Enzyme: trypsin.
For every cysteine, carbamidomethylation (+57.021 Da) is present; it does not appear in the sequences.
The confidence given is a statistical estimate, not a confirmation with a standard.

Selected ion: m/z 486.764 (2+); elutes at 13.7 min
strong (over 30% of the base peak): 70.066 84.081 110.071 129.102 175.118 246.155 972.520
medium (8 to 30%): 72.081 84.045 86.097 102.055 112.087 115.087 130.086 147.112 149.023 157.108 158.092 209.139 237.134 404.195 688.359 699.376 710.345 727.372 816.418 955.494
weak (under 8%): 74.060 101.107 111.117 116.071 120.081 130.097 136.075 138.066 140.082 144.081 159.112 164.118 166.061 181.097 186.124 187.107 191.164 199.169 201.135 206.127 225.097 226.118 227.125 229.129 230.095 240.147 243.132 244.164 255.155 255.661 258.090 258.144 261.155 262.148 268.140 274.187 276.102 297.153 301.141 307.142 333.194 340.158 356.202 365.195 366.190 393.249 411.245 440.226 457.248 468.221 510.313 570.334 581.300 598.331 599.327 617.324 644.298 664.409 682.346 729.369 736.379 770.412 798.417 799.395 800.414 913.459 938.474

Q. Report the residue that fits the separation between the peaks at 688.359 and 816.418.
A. Subtraction gives 128.059, which matches the residue mass of glutamine (Q) (128.059).

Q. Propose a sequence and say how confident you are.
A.
* RQAELEAR [0.99]

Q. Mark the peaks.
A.
84.05: immonium E-H2O
86.10: immonium L/I
102.06: immonium E
112.09: immonium R-NH3
157.11: y1-H2O
158.09: y1-NH3
175.12: y1
229.13: y2-NH3
246.16: y2
268.14: b2-NH3
356.20: b3
468.22: b4-NH3
570.33: a5
581.30: b5-NH3
598.33: b5
617.32: y5
688.36: y6
699.38: a6
710.35: b6-NH3
727.37: b6
799.40: y7-NH3
816.42: y7
972.52: precursor